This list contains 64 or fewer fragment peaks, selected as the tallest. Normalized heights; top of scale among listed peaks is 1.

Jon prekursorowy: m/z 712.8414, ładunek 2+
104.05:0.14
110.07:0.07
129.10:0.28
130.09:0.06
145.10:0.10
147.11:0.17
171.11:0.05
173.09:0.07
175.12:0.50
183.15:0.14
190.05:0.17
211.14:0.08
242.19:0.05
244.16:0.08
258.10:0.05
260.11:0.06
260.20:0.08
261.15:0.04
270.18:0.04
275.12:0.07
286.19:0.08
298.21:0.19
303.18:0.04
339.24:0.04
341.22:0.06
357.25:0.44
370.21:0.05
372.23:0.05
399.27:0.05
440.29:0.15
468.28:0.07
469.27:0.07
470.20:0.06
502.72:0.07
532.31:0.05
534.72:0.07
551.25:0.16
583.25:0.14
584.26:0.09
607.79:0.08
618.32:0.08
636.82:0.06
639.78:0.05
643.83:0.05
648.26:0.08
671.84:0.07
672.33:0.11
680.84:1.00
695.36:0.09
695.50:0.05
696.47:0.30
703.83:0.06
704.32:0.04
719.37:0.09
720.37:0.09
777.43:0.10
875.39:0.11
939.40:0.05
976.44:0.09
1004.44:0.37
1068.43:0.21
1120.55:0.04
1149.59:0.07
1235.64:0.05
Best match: [Acetyl]-M[Oxidation]MNGRPGHEPLK (prob. 0.99)
Calculated mass: 1423.6700 Da | Precursor error: -1.3 ppm | Share of listed intensity explained: 55% | Bond coverage: 6 of 11 | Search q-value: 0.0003 | Observed mass: 1423.668 Da | Residues the ladder does not order: M2-R5, P6-H8
Peak identities:
104.05: immonium M
110.07: immonium H
129.10: y1-H2O
130.09: y1-NH3
147.11: y1
190.05: b1
242.19: y2-H2O
260.20: y2
339.24: y3-H2O
357.25: y3
468.28: y4-H2O
469.27: y4-NH3
470.20: b8(2+)
534.72: b9(2+)
583.25: b10(2+)
584.26: b5-CH4SO
618.32: y11(2+)
639.78: b11(2+)
648.26: b5
680.84: prec-CH4SO(2+)
703.83: prec-H2O(2+)
704.32: prec-NH3(2+)
777.43: y7
875.39: b8-CH4SO
939.40: b8
1004.44: b9-CH4SO
1068.43: b9
1235.64: y11

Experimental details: The sample originates from Mus musculus. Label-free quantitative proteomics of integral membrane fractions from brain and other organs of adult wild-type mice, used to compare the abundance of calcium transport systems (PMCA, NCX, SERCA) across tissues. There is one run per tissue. Experimental condition: genotype: wild type; material: heart; extract: integral membrane fraction (carbonate-extracted); time: adult. The peptides result from digestion with trypsin.